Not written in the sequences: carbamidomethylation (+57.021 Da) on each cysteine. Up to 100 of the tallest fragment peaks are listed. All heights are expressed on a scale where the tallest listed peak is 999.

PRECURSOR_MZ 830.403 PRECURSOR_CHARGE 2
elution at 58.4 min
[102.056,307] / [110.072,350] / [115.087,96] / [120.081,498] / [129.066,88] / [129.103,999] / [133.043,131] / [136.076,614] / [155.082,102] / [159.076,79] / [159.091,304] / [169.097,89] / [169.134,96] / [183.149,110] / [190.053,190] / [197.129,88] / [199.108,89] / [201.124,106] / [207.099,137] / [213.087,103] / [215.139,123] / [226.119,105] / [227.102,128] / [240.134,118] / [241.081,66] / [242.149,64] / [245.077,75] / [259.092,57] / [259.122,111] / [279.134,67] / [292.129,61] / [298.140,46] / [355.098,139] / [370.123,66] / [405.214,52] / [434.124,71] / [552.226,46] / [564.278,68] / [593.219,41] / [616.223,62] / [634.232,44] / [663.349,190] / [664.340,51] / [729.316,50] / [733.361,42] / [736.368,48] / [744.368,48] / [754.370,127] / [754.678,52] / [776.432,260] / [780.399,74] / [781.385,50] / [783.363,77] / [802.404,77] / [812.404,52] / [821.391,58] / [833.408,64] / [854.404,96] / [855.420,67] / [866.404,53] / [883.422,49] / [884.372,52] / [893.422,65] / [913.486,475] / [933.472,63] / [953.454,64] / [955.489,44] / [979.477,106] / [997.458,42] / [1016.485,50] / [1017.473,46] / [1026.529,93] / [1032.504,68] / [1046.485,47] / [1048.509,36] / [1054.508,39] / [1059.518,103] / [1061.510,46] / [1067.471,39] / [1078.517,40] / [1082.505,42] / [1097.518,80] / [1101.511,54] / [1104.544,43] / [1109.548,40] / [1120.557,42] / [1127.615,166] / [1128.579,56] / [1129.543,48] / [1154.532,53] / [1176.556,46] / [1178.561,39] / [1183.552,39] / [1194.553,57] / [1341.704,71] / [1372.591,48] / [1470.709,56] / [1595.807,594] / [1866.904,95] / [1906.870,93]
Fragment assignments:
y_2 +PY: 279.134
y_4 +ER: 564.278
y_5 +V: 663.349
y_6 +I: 776.432
y_7 +H: 913.486
y_9 +TL: 1127.615
y_11 +DV: 1341.704
b_1 +(+42.01)-M(+15.99): 190.053
b_3 +ED: 434.124
b_5 +VT: 634.232
b_7 +LH: 884.372
b_8 +I: 997.458
b_3-CH4SO: 370.123
b_5-H2O: 616.223
b_6-H2O: 729.316
b_8-CH4SO: 933.472
b_9-H2O: 1078.517
precursor-H2O(2+): 821.391
imm(E): 102.056
imm(H): 110.072
imm(Y): 136.076
ID: (+42.01)-M(+15.99)EDVTLHIVERPY
ID confidence: 99%
Elemental formula: C73H114N18O24S
Calculated monoisotopic mass: 1658.7974 Da
Intensity explained: 30%
Bonds covered: 10 of 12
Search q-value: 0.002
Source protein: Caveolae-associated protein 1 (Cavin1, O54724)
Organism: Mus musculus
Order not fixed by the main ion series: E10-R11, P12-Y13

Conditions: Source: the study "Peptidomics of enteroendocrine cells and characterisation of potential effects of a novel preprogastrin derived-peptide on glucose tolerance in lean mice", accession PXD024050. Species: Mus musculus. The peptides went into the measurement without being digested by a protease. Recorded on Q Exactive.